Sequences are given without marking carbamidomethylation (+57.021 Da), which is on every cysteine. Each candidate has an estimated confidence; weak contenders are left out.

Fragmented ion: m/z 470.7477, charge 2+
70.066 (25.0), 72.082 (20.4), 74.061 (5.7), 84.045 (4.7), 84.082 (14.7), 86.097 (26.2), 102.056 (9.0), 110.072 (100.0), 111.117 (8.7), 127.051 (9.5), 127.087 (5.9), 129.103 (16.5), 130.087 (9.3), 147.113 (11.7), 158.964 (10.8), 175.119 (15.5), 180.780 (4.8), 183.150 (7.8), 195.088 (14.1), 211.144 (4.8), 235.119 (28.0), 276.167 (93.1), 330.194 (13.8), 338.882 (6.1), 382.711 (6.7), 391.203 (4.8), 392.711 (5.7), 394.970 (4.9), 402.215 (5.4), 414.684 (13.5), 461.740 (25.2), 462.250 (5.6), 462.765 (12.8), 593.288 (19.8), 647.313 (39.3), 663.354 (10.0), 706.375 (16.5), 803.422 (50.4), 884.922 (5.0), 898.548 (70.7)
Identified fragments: 175.12 (y1 +R); 276.17 (y2 +T); 593.29 (y5 +TTD); 706.38 (y6 +L); 803.42 (y7 +P); 402.22 (y7^2); 235.12 (b2 +HP); 330.19 (b3-18); 647.31 (b6-18); 461.74 (parent-18^2); 183.15 (int(PL-28)); 211.14 (int(PL)); 70.07 (imm. P); 74.06 (imm. T); 86.10 (imm. L/I); 110.07 (imm. H)
Likeliest peptide: HPLTTDTR
Estimated confidence: 95%
Chemical formula: C39H65N13O14
Calculated mass: 939.4774 Da
Protein match: Nucleotide-binding protein PA4465 (PA4465, Q9HVV3)
Residues: 108-115
Residues the ladder does not order: T4-D6

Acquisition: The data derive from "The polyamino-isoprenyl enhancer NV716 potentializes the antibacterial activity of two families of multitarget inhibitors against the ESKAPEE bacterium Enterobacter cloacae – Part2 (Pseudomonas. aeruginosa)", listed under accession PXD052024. Sample organism: Pseudomonas aeruginosa BWHPSA046. Lysate (1 mg/mL) incubated with CyC32yne 200 µM or DMSO overnight; click reaction with desthiobiotin-PEG3-azide; acetone precipitation; streptavidin enrichment; in-gel trypsin digestion; nanoLC-MS/MS on Q Exactive Plus (HCD). Experimental condition: strain: PAO1; material: total cell lysate; extract: streptavidin enrichment of desthiobiotin-clicked proteins. Peptides were produced with trypsin as the protease. The instrument in this experiment was Q Exactive Plus. Fragment m/z values are singly charged equivalents where a charge could be assigned, and as recorded otherwise.